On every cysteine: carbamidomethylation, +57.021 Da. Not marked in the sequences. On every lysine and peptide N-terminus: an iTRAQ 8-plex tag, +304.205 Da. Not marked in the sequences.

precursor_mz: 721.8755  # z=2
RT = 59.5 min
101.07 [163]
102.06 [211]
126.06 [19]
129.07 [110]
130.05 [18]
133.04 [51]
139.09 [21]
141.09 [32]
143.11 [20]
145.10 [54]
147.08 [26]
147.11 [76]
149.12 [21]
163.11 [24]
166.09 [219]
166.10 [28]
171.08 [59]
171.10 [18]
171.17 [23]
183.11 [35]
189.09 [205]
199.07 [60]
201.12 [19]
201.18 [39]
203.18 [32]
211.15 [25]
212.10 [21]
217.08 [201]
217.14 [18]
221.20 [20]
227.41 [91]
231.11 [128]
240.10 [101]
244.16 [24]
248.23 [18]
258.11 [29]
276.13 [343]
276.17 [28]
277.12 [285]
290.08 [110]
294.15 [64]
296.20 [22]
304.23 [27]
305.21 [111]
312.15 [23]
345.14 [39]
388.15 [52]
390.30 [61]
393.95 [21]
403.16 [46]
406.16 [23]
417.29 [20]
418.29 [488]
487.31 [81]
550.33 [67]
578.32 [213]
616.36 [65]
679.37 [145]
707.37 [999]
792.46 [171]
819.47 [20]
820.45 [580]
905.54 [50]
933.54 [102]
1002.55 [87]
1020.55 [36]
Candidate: LCELLSEQF (99%)
Modifications: only the fixed ones
Theoretical neutral mass: 1441.7430 Da
Explained intensity: 78%
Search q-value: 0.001
Neutral mass: 1441.736 Da
Stretches of unproven order: none
Annotated peaks: 101.07 = immonium Q; 102.06 = immonium E; 133.04 = immonium C(cam); 166.09 = y1+; 183.11 = int(LS-H2O); 189.09 = int(SE-CO); 199.07 = int(SE-H2O); 201.12 = int(LS); 217.08 = int(SE); 240.10 = int(EQ-H2O); 258.11 = int(EQ); 276.13 = y2-H2O+; 277.12 = y2-NH3+; 290.08 = int(CE); 294.15 = y2+; 345.14 = int(SEQ); 390.30 = a1+; 403.16 = int(CEL); 406.16 = y3-NH3+; 418.29 = b1+; 550.33 = a2+; 578.32 = b2+; 679.37 = a3+; 707.37 = b3+; 792.46 = a4+; 820.45 = b4+; 905.54 = a5+; 933.54 = b5+; 1002.55 = b6-H2O+; 1020.55 = b6+

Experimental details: The sample was prepared from Capra hircus. Conditions of this sample: strain: Anhui white goat; material: ovary; itraq mix: prepubertal and pubertal ovaries. The protease here was trypsin. Run on Q Exactive HF.